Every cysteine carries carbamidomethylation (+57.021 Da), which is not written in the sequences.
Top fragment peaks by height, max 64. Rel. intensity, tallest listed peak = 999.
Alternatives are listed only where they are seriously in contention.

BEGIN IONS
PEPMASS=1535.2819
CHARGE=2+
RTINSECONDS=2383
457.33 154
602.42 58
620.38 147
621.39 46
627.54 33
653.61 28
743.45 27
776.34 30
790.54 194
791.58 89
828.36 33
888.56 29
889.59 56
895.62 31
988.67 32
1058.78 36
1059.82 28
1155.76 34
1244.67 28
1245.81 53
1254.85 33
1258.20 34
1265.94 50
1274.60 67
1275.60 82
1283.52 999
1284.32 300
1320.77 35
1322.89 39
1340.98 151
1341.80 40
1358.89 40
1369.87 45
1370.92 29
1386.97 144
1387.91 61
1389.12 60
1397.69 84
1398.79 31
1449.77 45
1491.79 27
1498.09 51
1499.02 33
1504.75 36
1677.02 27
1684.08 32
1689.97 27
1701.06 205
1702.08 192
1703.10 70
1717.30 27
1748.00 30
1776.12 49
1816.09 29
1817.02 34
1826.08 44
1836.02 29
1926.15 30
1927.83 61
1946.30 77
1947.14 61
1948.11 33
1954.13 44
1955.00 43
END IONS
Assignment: IYLDGQAYTTQDADRIEQVVGLYPNVK (99%)
Modifications: none
Formula: C137H213N35O45
Precursor error: +1.2 ppm
Explained intensity: 56%
Bond coverage: 13 of 26
Order taken from the database: I1-Y2, G5-Q11, A13-R15, G21-L22, P24-K27
Ion assignments:
mz,ion
457.33,y4
602.42,y5-H2O
620.38,y5
621.39,y5 13C
743.45,b7-H2O
790.54,y7
791.58,y7 13C
889.59,y8
988.67,y9
1245.81,y11
1283.52,y23 2+
1340.98,y24 2+
1358.89,y12
1397.69,y25 2+
1701.06,y15
1702.08,y15 13C
1816.09,y16
1817.02,y16 13C
1926.15,y17-H2O
1954.13,b17
1955.00,b17 13C

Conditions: Experimental condition: organism: Myxococcus xanthus; strain: DK1622; material: cell envelope. Enzymatic digestion was performed using trypsin. Mass spectrometer LTQ Orbitrap Elite, fragmentation CID. MS2 resolution: low (0.5 m/z tolerance).